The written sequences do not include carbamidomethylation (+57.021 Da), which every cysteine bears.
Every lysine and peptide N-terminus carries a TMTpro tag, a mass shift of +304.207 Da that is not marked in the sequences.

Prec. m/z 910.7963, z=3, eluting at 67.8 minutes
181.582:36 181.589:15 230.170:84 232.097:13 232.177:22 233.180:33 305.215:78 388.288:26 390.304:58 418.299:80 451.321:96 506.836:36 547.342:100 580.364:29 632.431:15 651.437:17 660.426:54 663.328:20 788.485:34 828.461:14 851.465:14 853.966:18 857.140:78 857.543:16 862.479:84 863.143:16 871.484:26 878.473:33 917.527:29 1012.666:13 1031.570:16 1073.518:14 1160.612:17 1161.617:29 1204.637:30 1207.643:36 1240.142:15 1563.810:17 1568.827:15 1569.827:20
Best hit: IEIQENEM[Oxidation]ES[Phospho]DKEK 0.99
Modified residues: oxidation on M8 and phosphorylation on S10
Elemental formula: C94[13C]21H192N21[15N]6O43PS
Mass error: +0.7 ppm
Bond coverage: 10 of 13
Taxon: Plasmodium falciparum
Observed mass: 2729.367 Da
Peak assignments: cleaved tag at 305.215, a1 at 390.304, b1 at 418.299, y1 at 451.321, y3^2+ at 506.836, b2 at 547.342, y2 at 580.364, a3 at 632.431, b3 at 660.426, b4 at 788.485, b5 at 917.527, y3 at 1012.666, b6 at 1031.570, b7 at 1160.612

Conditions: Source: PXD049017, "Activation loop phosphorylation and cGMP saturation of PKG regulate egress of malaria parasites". The sample originates from Plasmodium falciparum 3D7. The digestion used trypsin. Fragmentation was carried out by HCD, with Orbitrap Eclipse as the instrument.